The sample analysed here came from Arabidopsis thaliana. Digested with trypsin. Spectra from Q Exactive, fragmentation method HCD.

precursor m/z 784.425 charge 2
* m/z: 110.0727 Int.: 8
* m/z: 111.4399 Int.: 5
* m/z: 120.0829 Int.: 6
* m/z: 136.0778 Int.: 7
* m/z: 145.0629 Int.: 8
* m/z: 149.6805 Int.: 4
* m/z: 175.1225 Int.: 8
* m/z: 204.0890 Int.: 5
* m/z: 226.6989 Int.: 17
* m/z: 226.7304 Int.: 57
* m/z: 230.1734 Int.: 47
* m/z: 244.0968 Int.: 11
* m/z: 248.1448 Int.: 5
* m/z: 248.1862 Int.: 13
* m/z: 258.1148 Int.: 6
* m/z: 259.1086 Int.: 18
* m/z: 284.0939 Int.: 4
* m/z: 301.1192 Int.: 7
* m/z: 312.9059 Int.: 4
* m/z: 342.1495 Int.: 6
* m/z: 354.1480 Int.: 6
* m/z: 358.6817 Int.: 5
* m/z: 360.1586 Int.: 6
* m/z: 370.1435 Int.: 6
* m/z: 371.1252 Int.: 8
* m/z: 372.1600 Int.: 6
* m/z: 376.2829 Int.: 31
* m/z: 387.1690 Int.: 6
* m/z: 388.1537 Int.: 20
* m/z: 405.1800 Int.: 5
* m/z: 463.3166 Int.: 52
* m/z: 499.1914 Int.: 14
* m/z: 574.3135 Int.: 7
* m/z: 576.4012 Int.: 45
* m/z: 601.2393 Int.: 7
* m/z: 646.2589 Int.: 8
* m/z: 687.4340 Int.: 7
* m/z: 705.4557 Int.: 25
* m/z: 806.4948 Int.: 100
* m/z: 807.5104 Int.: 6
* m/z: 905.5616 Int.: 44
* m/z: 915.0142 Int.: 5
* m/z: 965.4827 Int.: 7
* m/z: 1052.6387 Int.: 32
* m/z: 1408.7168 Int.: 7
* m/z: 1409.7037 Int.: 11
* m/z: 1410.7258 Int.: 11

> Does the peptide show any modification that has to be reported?
Yes, record a TMT 6/10/11-plex tag on K12.

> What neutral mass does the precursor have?
1566.835 Da, found by subtracting 1.00728 from the m/z and multiplying the difference by 2.

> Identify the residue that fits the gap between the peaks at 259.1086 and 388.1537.
The interval measures 129.0451 and matches glutamate (E), residue mass 129.0426.

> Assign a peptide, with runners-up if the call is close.
#1 SGNEQFVTELSK[TMT6plex] 99%

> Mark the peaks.
immonium F (120.0829), b2 (145.0629), intact tag (230.1734), internal-NE (244.0968), internal-EQ (258.1148), b3 (259.1086), internal-GNE (301.1192), internal-NEQ-H2O (354.1480), a4 (360.1586), b4-H2O (370.1435), b4-NH3 (371.1252), internal-NEQ (372.1600), y1 (376.2829), internal-EQF-H2O (387.1690), b4 (388.1537), internal-EQF (405.1800), y2 (463.3166), b5-NH3 (499.1914), y3 (576.4012), b6-NH3 (646.2589), y4-H2O (687.4340), y5 (806.4948), y5+i (807.5104), y6 (905.5616), y7 (1052.6387)

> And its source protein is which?
Dolichyl-diphosphooligosaccharide--protein glycosyltransferase 48 kDa subunit (OST48, Q944K2), residues 272 to 283 (not unique: other genes encoding it, 1).

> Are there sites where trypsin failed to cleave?
Count: 0.

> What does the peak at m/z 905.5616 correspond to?
m/z 905.5616, ion y6, the last 6 residues (VTELSK), charge 1+.